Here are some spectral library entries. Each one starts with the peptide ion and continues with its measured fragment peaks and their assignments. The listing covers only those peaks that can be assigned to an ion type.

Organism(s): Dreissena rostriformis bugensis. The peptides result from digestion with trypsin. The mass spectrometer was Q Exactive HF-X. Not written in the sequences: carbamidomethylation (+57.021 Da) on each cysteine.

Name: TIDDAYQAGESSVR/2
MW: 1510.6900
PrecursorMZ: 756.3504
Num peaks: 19
101.071 115 imm(Q)
136.076 210 imm(Y)
159.076 70 int(DA-CO)
175.119 262 y1
187.071 77 int(DA)
187.144 999 a2
215.139 191 b2
257.162 92 y2-NH3
302.097 137 int(DDA)
448.251 125 y4
498.217 78 b5-H2O
634.316 326 y6
705.350 461 y7
816.389 74 y8-NH3
833.404 476 y8
996.476 457 y9
1067.497 199 y10
1182.535 122 y11
1297.566 416 y12
Assignment confidence: high, 99%

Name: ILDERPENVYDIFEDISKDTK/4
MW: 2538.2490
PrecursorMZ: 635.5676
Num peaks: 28
120.081 999 imm(F)
129.102 441 y1-H2O
130.086 147 y1-NH3
136.076 720 imm(Y)
147.112 172 y1
199.180 766 a2
201.123 230 int(IS)
216.134 138 int(SK)
227.175 197 b2
229.117 152 int(LD)
233.165 336 int(IF-CO)
248.161 503 y2
261.158 254 int(IF)
277.119 134 int(FE)
279.097 226 int(YD)
314.171 128 b5++
392.144 126 int(FED)
491.287 97 y4
541.770 146 y9++
578.310 355 y5
691.398 187 y6
806.418 349 y7
917.451 136 y8-H2O
935.456 346 y8
967.479 212 b8
1082.535 366 y9
1195.614 116 y10
1344.630 163 b11
Assignment confidence: high, 99%

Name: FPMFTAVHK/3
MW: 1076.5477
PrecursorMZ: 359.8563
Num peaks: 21
104.053 47 imm(M)
110.071 277 imm(H)
120.081 999 imm(F)
129.102 114 y1-H2O
130.086 78 y1-NH3
147.113 85 y1
201.106 153 int(PM-CO)
217.134 62 a2
229.100 88 int(PM)
237.136 57 int(VH)
245.129 56 b2
266.160 130 y2-H2O
284.172 201 y2
302.148 33 int(FTA-H2O)
320.159 35 int(FTA)
376.169 80 b3
383.239 43 y3
409.218 54 int(TAVH)
454.278 49 y4
555.320 57 y5
702.392 60 y6
Assignment confidence: high, 99%